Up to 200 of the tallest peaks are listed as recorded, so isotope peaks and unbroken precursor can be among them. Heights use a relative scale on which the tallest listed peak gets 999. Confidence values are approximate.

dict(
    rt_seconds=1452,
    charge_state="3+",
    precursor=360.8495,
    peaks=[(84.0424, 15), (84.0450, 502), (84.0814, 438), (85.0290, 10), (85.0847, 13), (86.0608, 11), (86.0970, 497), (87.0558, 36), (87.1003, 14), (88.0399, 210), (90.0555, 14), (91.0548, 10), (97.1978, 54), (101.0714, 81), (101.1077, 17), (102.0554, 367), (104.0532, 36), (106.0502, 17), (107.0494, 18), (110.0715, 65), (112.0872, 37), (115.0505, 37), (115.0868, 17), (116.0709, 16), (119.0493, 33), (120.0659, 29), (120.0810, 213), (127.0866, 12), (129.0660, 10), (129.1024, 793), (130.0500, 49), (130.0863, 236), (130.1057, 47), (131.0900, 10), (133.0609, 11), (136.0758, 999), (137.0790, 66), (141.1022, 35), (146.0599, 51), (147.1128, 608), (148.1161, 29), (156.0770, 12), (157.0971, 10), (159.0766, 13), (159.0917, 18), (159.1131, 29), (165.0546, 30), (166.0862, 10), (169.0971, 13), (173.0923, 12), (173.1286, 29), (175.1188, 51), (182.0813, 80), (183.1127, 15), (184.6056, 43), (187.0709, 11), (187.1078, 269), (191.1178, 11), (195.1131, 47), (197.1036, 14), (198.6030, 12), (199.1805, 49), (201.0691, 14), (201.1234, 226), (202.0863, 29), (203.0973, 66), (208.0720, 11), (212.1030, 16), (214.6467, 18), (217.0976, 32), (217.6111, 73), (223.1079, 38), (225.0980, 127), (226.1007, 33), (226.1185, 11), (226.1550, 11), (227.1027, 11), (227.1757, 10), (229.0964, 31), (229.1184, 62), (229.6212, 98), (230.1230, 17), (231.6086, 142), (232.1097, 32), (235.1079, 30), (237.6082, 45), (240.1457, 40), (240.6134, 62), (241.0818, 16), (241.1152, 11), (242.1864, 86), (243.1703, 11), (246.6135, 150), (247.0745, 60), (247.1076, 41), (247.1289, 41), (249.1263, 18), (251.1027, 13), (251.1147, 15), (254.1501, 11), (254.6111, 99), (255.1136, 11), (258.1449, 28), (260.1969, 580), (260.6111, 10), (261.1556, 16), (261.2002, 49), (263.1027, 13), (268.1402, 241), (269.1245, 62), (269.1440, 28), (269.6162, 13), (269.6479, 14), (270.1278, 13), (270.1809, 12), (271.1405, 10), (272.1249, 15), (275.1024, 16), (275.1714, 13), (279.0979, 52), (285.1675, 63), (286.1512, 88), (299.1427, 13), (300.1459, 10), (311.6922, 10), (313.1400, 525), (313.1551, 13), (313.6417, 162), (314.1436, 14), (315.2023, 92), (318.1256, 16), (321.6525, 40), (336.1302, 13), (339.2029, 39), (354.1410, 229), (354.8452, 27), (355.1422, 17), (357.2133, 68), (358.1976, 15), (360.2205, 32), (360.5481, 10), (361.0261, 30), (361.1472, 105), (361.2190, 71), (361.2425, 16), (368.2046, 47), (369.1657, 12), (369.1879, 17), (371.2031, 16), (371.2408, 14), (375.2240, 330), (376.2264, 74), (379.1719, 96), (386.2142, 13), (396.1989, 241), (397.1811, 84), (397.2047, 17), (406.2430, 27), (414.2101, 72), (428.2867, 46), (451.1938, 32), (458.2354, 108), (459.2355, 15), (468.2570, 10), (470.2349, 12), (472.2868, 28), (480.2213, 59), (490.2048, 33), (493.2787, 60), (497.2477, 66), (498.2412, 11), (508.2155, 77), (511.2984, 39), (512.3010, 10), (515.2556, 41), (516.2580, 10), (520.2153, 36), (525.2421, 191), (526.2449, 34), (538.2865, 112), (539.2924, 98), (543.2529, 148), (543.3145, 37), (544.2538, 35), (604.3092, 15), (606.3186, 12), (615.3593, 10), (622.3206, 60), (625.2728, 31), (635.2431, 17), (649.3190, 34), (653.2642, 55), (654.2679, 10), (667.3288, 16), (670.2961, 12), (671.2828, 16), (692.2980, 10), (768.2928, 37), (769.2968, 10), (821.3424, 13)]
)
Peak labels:
- imm E-H2O, 84.05
- imm K-NH3, 84.08
- imm K-NH3+i, 85.08
- imm L/I, 86.10
- imm L/I+i, 87.10
- imm D, 88.04
- imm Q, 101.07
- imm K, 101.11
- a1, 102.06
- imm R-NH3, 112.09
- y1-H2O, 129.10
- y1-NH3, 130.09
- y1-H2O+i, 130.11
- y1-NH3+i, 131.09
- imm Y, 136.08
- imm Y+i, 137.08
- y1, 147.11
- y1+i, 148.12
- b3-H2O²⁺, 198.60
- DL-CO internal, 201.12
- DL internal, 229.12
- DL internal+i, 230.12
- y2-H2O, 242.19
- y2-NH3, 243.17
- YD-CO internal, 251.10
- y2, 260.20
- y2+i, 261.20
- b2-H2O, 268.14
- b2-NH3, 269.12
- b2-H2O+i, 269.14
- YD internal, 279.10
- RQ internal, 285.17
- b2, 286.15
- precursor-H2O³⁺, 354.85
- y3-H2O, 357.21
- y3-NH3, 358.20
- y3, 375.22
- y3+i, 376.23
- a3, 386.21
- b3-H2O, 396.20
- b3-NH3, 397.18
- b3-H2O+i, 397.20
- b3, 414.21
- a4, 515.26
- a4+i, 516.26
- b4-H2O, 525.24
- b4-H2O+i, 526.24
- y4, 538.29
- b4, 543.25
- b4+i, 544.25
- y5-H2O, 649.32
- y5, 667.33
- b6, 821.34
Best candidate: ERQEYDLK
Reliability: confident, 99%
Mods: none; Matched intensity: 58%; Stretches of unproven order: E1-R2

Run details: The biological material was derived from Caenorhabditis elegans. Sample details: material: whole worms; genotype: wild type; time: day 5 of adulthood; extract: diGly (K-ε-GG) peptide enrichment; treatment: vector RNAi (control). Proteolysis: trypsin. Mass spectrometer: Q Exactive HF. Fragmentation method: HCD.